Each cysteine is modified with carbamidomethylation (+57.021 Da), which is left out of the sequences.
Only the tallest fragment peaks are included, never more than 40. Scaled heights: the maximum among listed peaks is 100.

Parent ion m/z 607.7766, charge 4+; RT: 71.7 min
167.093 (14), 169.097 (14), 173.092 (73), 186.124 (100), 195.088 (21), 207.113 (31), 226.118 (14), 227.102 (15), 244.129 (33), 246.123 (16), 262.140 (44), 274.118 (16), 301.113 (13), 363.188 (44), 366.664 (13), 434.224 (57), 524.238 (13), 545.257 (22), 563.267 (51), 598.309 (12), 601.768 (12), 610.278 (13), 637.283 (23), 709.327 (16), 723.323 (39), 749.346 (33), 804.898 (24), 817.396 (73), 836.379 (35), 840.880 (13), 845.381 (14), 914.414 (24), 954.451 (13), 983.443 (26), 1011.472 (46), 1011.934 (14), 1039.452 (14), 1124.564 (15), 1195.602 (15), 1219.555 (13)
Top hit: TAAYGHFGREEPEFSWEATDK, probability 0.99
Error: +0.2 ppm
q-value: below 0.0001
From protein: S-adenosylmethionine synthase (metK, Q1LS34)
Residues: 357-377
Protein's organism: Cupriavidus metallidurans
Observed mass: 2427.077 Da
Residues the ladder does not order: T1-A2, Y4-H6, G8-E11, P12-E13, D20-K21
Fragment assignments:
167.093 14 internal GH-CO
169.097 14 ?
173.092 73 b2
186.124 100 ?
195.088 21 internal GH
207.113 31 ?
226.118 14 b3-H2O
227.102 15 internal EP
244.129 33 b3
246.123 16 internal SW-CO
262.140 44 y2
274.118 16 internal SW
301.113 13 ?
363.188 44 y3
366.664 13 y6-NH3^2+
434.224 57 y4
524.238 13 ?
545.257 22 y5-H2O
563.267 51 y5
598.309 12 ?
601.768 12 b11-NH3^2+
610.278 13 b11^2+
637.283 23 ?
709.327 16 ?
723.323 39 b13^2+
749.346 33 y6
804.898 24 ?
817.396 73 ?
836.379 35 y7
840.880 13 y14^2+
845.381 14 ?
914.414 24 y15^2+
954.451 13 ?
983.443 26 y8
1011.472 46 ?
1011.934 14 ?
1039.452 14 ?
1124.564 15 ?
1195.602 15 ?
1219.555 13 b11

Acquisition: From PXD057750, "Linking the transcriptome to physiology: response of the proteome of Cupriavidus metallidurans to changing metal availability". Species of origin: Cupriavidus metallidurans CH34. The sample: medium: Tris-buffered mineral salt medium with sodium gluconate. Peptides were generated by digestion with trypsin. Instrument: Orbitrap Exploris 480 (fragmentation by HCD).